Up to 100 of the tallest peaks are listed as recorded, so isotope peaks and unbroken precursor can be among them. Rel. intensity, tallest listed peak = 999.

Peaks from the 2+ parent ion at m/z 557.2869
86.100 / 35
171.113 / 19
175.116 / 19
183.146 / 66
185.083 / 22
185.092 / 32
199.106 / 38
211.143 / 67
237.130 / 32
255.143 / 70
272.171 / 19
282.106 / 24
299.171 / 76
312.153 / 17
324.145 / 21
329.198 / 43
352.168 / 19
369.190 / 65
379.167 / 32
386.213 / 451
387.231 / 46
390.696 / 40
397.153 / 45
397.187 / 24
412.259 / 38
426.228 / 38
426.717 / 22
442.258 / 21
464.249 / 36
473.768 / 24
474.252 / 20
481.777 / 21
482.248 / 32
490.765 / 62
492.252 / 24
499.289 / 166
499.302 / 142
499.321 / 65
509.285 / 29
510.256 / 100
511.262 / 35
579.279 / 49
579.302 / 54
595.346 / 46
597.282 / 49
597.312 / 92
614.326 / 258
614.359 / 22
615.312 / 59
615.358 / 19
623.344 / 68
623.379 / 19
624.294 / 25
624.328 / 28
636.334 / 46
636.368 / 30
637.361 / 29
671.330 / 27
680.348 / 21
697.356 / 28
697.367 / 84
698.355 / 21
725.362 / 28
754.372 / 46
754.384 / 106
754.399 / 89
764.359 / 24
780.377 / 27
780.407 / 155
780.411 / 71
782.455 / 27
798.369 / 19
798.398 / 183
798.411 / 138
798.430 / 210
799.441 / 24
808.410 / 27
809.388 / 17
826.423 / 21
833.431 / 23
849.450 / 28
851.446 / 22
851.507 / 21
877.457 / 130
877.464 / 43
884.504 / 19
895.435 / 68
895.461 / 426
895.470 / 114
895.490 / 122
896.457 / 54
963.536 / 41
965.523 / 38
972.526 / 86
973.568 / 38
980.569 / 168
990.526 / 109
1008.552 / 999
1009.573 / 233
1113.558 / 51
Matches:
- [Carbamidomethyl]-LPTMDIGGPR - 0.70
- LPTM[Carbamidomethyl]DIGGPR - 0.20
Neutral mass: 1112.559 Da
Matched peaks, assuming the first: {"175.116": "y1", "272.171": "y2", "329.198": "y3", "386.213": "y4", "499.302": "y5", "614.326": "y6", "171.113": "b1", "255.143": "y2-NH3", "369.190": "y4-NH3", "597.312": "y6-NH3", "482.248": "b4-H2O", "597.282": "b5-H2O", "1113.558": "parent"}

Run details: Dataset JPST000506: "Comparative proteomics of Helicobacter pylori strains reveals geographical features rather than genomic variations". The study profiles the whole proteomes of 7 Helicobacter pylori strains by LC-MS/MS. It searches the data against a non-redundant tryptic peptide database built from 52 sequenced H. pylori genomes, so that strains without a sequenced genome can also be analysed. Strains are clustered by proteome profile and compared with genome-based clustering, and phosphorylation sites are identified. Sample conditions: organism: Helicobacter pylori. Proteins were subjected to digestion with trypsin.